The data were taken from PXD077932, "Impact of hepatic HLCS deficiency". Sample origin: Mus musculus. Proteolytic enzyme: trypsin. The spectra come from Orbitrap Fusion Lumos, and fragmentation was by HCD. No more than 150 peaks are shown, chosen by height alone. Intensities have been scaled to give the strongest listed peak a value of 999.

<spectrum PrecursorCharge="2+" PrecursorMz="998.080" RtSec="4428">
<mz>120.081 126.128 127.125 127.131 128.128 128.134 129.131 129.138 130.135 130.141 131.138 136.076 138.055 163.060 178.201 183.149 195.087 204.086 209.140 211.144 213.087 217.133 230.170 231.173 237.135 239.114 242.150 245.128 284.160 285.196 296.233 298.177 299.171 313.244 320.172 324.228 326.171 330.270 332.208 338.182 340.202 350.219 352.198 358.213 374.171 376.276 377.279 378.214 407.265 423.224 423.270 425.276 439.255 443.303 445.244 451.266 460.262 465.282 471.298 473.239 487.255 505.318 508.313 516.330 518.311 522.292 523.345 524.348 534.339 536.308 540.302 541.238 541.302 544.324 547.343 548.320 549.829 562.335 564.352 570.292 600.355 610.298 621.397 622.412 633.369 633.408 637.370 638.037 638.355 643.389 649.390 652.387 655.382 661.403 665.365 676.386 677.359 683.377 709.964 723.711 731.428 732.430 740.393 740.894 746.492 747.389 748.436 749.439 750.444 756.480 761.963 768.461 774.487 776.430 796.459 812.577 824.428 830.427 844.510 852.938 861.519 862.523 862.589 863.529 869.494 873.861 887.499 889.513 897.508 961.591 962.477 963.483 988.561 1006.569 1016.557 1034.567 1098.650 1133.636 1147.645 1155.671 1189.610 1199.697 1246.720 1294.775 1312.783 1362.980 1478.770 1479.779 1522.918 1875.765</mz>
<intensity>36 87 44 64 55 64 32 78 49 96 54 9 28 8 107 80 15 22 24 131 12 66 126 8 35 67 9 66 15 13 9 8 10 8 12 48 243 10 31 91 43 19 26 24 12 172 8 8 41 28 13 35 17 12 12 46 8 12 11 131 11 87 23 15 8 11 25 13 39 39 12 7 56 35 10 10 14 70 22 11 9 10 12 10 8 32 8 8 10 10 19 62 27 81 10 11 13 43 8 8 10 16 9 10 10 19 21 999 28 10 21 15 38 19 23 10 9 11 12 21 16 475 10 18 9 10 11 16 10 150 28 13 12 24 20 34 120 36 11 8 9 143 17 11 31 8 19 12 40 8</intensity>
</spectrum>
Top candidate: FPLDPLITHVLPFEK(+229.16), 99%
Elemental formula: C95[13C]4H152N19[15N]O23
Monoisotopic mass: 1994.1444 Da
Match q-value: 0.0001
Protein: Alcohol dehydrogenase 1 (Adh1, P00329)
Taxon: Mus musculus
Residues the ladder does not order: F1-P2
Fragment ions: 376.28 -> y1, 505.32 -> y2, 652.39 -> y3, 749.44 -> y4, 862.52 -> y5, 961.59 -> y6, 1098.65 -> y7, 549.83 -> y7^2, 1199.70 -> y8, 600.36 -> y8^2, 1312.78 -> y9, 1522.92 -> y11, 761.96 -> y11^2, 245.13 -> b2, 358.21 -> b3, 473.24 -> b4, 570.29 -> b5, 683.38 -> b6, 796.46 -> b7, 897.51 -> b8, 1034.57 -> b9, 1133.64 -> b10, 1246.72 -> b11, 731.43 -> y4-18, 844.51 -> y5-18, 1294.78 -> y9-18, 340.20 -> b3-18, 665.37 -> b6-18, 1016.56 -> b9-18, 217.13 -> a2, 445.24 -> a4, 655.38 -> a6, 768.46 -> a7, 1006.57 -> a9, 183.15 -> int. PL-28, 209.14 -> int. HV-28, 211.14 -> int. PL, 213.09 -> int. DP, 237.14 -> int. HV, 239.11 -> int. TH, 320.17 -> int. THV-18, 324.23 -> int. PLI, 326.17 -> int. PLD, 338.18 -> int. THV, 350.22 -> int. HVL, 352.20 -> int. ITH, 374.17 -> int. PFE, 423.22 -> int. PLDP, 425.28 -> int. PLIT, 439.26 -> int. LDPL, 451.27 -> int. ITHV, 465.28 -> int. LITH, 487.26 -> int. LPFE, 536.31 -> int. PLDPL, 562.34 -> int. PLITH, 649.39 -> int. PLDPLI, 661.40 -> int. PLITHV, 120.08 -> immonium F, 230.17 -> whole tag, 126.13 -> reporter ion, 127.13 -> reporter ion, 127.13 -> reporter ion, 128.13 -> reporter ion, 128.13 -> reporter ion, 129.13 -> reporter ion, 129.14 -> reporter ion, 130.14 -> reporter ion, 130.14 -> reporter ion, 131.14 -> reporter ion, 231.17 -> whole tag isotope, 377.28 -> y1 isotope, 750.44 -> y4 isotope, 863.53 -> y5 isotope